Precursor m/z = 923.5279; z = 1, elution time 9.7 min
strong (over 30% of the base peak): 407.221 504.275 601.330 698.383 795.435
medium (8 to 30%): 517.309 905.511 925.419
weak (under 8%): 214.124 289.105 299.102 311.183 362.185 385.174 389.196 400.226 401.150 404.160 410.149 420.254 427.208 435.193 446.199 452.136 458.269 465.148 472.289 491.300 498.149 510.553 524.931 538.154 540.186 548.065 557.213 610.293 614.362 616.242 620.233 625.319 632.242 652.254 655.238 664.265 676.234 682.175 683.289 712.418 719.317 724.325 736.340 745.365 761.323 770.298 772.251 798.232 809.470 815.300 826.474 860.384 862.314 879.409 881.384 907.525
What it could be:
1. KPPPPPPPP [98%]
Precursor error: -7.6 ppm
Bonds covered: 6 of 8
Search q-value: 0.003
Protein match: Mediator of RNA polymerase II transcription subunit 19 (MED19, A0JLT2)
Organism: Homo sapiens
Measured neutral mass: 922.521 Da
What each peak is:
- y7, 698.383
- y5, 504.275
- y6, 601.330
- y8, 795.435
- y4, 407.221
- prec-H2O, 905.511
- b5, 517.309
- b4, 420.254
- b6, 614.362

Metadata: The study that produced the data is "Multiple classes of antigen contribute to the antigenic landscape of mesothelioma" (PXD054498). The sample originates from Homo sapiens. Experimental condition: material: pleural effusion cells; clinical group: epithelioid malignant pleural mesothelioma; extract: HLA class I peptides (W6/32 immunoprecipitation). Proteolytic digestion was not part of the sample preparation. Recorded on Bruker Daltonics timsTOF series.